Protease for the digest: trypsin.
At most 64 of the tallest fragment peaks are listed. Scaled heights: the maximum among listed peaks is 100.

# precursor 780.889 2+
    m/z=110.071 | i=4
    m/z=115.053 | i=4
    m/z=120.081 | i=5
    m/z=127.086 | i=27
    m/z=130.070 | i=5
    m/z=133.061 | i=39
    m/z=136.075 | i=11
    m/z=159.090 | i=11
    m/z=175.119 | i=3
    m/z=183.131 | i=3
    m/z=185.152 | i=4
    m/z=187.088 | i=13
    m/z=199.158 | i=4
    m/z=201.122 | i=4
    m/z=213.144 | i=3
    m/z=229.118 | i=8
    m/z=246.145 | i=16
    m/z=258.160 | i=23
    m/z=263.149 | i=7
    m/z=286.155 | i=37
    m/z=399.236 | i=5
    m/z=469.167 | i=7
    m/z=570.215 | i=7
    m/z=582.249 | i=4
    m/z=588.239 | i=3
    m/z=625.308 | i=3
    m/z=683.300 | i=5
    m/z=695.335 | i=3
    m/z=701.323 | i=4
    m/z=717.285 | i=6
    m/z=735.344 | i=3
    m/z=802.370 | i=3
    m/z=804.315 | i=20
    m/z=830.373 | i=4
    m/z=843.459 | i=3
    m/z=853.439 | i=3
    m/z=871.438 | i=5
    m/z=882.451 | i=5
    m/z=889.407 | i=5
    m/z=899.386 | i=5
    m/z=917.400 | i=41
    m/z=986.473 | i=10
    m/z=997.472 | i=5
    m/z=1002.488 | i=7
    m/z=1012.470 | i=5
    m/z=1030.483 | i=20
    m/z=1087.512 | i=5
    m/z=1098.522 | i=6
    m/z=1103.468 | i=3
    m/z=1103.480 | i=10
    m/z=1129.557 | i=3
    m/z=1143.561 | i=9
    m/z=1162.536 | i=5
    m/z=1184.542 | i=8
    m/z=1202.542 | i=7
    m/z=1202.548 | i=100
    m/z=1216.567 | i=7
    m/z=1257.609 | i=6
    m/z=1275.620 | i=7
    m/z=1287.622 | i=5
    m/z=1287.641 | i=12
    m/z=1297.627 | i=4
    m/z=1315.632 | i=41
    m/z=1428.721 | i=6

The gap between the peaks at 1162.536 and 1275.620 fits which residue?
Spacing 113.084 -> leucine or isoleucine (L/I), residue mass 113.084.

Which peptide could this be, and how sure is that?
VWLSFTHDTDILN
Confidence in the match: probable
Next best: VWLSFTHDTDIIN [unlikely]

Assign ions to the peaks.
b10 = 1202.548, b11 = 1315.632, y1 = 133.061, b2 = 286.155, a2 = 258.160, y2 = 246.145, a11 = 1287.641, Imm-W = 159.090, b8 = 986.473, y2-NH3 = 229.118, b10-H2O = 1184.542, y11 = 1275.620, int(HDTD) = 469.167, y11-H2O = 1257.609, b12 = 1428.721, b9 = 1087.512, y10 = 1162.536, Imm-F = 120.081, b7 = 871.438, b3 = 399.236, b11-H2O = 1297.627, int(LS) = 201.122, Imm-H = 110.071, b7-H2O = 853.439

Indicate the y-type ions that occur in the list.
y1, y2, y10 and y11.

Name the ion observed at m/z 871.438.
The peak at m/z 871.438 is assigned to b7, which represents the first 7 residues (VWLSFTH), charge 1+.

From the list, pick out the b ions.
b2, b3, b7, b8, b9, b10, b11 and b12.